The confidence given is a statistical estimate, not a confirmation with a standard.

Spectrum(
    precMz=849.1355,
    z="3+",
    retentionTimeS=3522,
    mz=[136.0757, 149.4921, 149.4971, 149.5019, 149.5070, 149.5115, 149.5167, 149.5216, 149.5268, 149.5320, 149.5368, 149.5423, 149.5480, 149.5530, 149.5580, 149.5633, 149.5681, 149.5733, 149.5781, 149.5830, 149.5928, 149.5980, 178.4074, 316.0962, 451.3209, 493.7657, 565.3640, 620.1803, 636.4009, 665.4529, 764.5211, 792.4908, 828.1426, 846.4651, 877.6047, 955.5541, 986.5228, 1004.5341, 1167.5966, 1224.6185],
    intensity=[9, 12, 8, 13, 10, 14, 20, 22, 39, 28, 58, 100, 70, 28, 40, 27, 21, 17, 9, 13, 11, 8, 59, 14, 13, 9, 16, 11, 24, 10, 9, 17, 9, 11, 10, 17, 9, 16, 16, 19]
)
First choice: [TMTpro]-PNSGSVSAYGPGLVYGVANK[TMTpro] (prob. 90%)
Mods: a TMTpro tag on the N-terminus and a TMTpro tag on K20; Calculated monoisotopic mass: 2544.3833 Da; Bonds covered: 9 of 19; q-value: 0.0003; From protein: Filamin-B (FLNB, O75369); Location: 1819-1838; Taxon: Homo sapiens; Neutral mass: 2544.385 Da
Assigned peaks:
451.3209	y1
565.3640	y2
636.4009	y3
792.4908	y5
955.5541	y6
846.4651	b6
1004.5341	b8
1167.5966	b9
1224.6185	b10
986.5228	b8-H2O
136.0757	immonium Y

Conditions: Sample origin: Homo sapiens. Conditions of this sample: strain: HCT116; material: cell lysate; extract: soluble fraction after 48-58 °C heat gradient; multiplexed treatments: water control, O-acetyl-ADP-ribose, ADP-ribose, nicotinamide, NAD, AMP (1 mM each). The digesting enzyme was trypsin. MS2 spectra: HCD, acquired on Orbitrap Fusion Lumos.